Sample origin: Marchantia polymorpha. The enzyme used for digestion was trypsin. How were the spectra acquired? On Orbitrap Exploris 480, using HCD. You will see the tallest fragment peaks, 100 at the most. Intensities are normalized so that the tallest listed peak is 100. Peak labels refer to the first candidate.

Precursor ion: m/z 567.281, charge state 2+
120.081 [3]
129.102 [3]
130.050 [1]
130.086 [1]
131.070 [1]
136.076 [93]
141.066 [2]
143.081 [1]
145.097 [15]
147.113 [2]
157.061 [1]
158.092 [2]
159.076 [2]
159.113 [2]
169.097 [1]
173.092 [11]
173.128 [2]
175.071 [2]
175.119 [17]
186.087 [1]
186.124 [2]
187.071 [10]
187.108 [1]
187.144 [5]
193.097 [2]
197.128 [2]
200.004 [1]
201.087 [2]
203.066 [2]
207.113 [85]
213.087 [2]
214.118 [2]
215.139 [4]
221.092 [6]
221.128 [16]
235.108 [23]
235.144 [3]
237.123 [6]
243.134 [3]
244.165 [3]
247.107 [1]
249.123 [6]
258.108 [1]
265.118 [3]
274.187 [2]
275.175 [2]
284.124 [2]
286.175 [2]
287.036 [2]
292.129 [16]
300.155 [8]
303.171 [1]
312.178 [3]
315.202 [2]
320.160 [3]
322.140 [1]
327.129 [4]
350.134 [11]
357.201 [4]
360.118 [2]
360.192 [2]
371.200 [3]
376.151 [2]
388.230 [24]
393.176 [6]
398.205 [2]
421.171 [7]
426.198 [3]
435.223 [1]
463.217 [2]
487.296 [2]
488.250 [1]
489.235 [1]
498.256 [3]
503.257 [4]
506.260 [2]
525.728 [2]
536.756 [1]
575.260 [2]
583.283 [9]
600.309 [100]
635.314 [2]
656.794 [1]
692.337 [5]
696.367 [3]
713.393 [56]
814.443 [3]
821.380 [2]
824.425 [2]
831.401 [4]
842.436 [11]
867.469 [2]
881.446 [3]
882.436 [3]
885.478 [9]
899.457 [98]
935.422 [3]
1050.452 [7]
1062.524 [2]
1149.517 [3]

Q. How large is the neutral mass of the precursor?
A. Neutral mass = 2 × (m/z − 1.00728) = 1132.547 Da.

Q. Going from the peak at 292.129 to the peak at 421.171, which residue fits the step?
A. Spacing 129.042 -> glutamate (E), residue mass 129.043.

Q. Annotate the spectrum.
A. y(1) +R 175.119; y(2) +V 274.187; y(3) +N 388.230; y(4) +D 503.257; y(5) +P 600.309; y(6) +L 713.393; y(6)(2+) 357.201; y(7) +E 842.436; y(8) +G 899.457; y(9) +Y 1062.524; b(2) +AY 235.108; b(3) +G 292.129; b(4) +E 421.171; y(1)-17 158.092; y(3)-17 371.200; y(5)-17 583.283; y(6)-17 696.367; y(7)-18 824.425; y(8)-18 881.446; y(8)-17 882.436; a(2) 207.113; a(4) 393.176; GE-28 internal 159.076; NV-28 internal 186.124; GE internal 187.071; YG-28 internal 193.097; PD internal 213.087; NV internal 214.118; EL-28 internal 215.139; YG internal 221.092; EL internal 243.134; GEL internal 300.155; PDN internal 327.129; YGE internal 350.134; PDNV internal 426.198; YGEL internal 463.217; Imm-Y 136.076

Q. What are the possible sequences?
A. AYGELPDNVR, probability 99%

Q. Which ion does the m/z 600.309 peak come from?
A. m/z 600.309 is y(5): the last 5 residues (PDNVR), charge 1+.

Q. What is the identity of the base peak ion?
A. m/z 600.309 is due to y(5), that is, the last 5 residues (PDNVR), charge 1+.